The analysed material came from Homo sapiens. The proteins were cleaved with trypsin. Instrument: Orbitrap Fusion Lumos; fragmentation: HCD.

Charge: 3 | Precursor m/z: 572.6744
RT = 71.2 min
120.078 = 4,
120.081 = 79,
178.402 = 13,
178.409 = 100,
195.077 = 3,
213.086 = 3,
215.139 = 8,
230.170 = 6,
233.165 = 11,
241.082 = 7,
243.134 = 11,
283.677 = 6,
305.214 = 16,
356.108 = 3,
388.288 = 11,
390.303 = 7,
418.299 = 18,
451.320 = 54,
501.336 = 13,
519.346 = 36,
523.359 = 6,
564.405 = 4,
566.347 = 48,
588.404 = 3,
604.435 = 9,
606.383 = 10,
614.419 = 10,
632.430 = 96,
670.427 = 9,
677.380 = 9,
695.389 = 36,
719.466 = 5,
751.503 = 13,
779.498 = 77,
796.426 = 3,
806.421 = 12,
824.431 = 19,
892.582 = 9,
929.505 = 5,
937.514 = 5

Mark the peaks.
y1 451.320
y2 566.347
y2(2+) 283.677
y3 695.389
y4 824.431
y5 937.514
b1 418.299
b2 519.346
b3 632.430
b4 779.498
b5 892.582
y3-H2O 677.380
y4-H2O 806.421
b2-H2O 501.336
b3-H2O 614.419
a1 390.303
a3 604.435
a4 751.503
int. TL 215.139
int. LE 243.134
immonium F 120.081
tag ion 305.214

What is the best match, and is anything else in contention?
(tmtpro)-ITLFLEEDK(tmtpro)
Confidence: 99%